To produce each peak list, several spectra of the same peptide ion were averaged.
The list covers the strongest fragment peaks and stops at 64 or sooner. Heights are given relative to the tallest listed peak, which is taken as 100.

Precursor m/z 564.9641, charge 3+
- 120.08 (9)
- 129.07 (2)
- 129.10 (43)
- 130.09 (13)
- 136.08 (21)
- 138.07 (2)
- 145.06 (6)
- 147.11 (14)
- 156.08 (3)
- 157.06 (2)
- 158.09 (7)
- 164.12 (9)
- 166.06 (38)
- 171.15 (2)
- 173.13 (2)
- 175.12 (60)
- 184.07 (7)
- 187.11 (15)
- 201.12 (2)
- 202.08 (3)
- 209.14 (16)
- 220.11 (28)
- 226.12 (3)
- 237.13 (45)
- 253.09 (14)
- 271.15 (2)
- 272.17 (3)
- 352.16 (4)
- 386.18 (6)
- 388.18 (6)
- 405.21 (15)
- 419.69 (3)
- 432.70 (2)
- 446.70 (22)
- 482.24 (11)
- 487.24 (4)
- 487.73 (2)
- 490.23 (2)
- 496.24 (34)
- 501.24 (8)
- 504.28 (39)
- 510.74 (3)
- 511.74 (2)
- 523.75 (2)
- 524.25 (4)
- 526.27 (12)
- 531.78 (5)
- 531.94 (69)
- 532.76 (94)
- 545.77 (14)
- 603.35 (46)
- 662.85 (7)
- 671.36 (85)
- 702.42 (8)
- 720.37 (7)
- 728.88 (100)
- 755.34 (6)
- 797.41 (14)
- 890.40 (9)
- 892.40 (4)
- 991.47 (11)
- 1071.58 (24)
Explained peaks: 728.88: y(13)++, 671.36: y(12)++, 531.94: y(14)+++, 175.12: y(1), 603.35: y(5), 237.13: b(2), 504.28: y(4), 496.24: b(9)++, 1071.58: y(10), 209.14: a(2), 405.21: y(3), 797.41: y(14)++, 253.09: internal HD, 545.77: b(10)++, 991.47: b(9), 702.42: y(6), 184.07: internal SN-H2O, 720.37: y(13)-NH3++, 662.85: y(12)-NH3++, 158.09: y(1)-NH3, 388.18: y(3)-NH3, 386.18: internal DNR, 352.16: b(3), 202.08: internal SN, 271.15: internal NR, 487.73: b(9)-NH3++, 173.13: internal VT-CO, 201.12: internal VT
Sequences that fit:
1. VHDNRPASNVVVTER	very strong
PTMs: none | Calculated mass: 1691.8703 Da | Matched intensity: 62% | Bonds covered: 9 of 14 | Protein match: Desmoglein-1 (DSG1, Q02413) | Organism: Homo sapiens

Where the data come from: Origin (species): Homo sapiens. Fragmentation by HCD.